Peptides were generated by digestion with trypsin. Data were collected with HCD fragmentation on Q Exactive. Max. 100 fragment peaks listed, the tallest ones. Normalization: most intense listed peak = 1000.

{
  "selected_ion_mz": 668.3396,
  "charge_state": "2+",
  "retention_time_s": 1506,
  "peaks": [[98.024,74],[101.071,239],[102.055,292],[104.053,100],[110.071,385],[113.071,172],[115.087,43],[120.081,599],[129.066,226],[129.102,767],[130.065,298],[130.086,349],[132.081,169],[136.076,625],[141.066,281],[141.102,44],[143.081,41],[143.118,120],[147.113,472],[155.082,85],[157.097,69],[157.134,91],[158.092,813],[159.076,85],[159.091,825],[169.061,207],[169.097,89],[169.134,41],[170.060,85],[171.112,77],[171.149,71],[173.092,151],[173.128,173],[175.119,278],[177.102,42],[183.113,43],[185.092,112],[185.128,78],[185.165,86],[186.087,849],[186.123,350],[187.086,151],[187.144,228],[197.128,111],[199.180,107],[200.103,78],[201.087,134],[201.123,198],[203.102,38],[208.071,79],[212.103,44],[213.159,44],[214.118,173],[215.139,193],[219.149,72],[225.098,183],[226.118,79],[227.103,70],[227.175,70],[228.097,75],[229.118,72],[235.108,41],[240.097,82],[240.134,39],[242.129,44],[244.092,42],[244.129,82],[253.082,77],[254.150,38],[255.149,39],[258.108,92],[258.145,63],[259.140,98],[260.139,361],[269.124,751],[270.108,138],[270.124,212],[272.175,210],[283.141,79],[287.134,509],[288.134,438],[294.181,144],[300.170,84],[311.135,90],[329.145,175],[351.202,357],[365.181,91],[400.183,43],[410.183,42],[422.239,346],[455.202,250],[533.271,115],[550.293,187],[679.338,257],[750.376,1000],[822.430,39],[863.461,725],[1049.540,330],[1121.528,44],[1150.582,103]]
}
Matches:
* NATWIAEQAGFK: 99%
Precursor error: +2.1 ppm
Explained intensity: 67%
Bond coverage: 10 of 11
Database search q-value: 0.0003
Observed mass: 1334.665 Da
Assignments:
- 147.113: y1
- 294.181: y2
- 351.202: y3
- 422.239: y4
- 550.293: y5
- 679.338: y6
- 750.376: y7
- 863.461: y8
- 1049.540: y9
- 1150.582: y10
- 186.087: b2
- 287.134: b3
- 129.102: y1-H2O
- 130.086: y1-NH3
- 533.271: y5-NH3
- 169.061: b2-NH3
- 269.124: b3-H2O
- 270.108: b3-NH3
- 455.202: b4-H2O
- 158.092: a2
- 259.140: a3
- 129.066: AG internal
- 155.082: AT-H2O internal
- 157.134: IA-CO internal
- 173.092: AT internal
- 185.128: IA internal
- 200.103: QA internal
- 201.087: AE internal
- 240.097: EQ-H2O internal
- 258.108: EQ internal
- 260.139: TW-CO internal
- 270.124: TW-H2O internal
- 272.175: WI-CO internal
- 288.134: TW internal
- 300.170: WI internal
- 311.135: AEQ-H2O internal
- 329.145: AEQ internal
- 400.183: AEQA internal
- 101.071: imm. Q
- 102.055: imm. E
- 120.081: imm. F
- 159.091: imm. W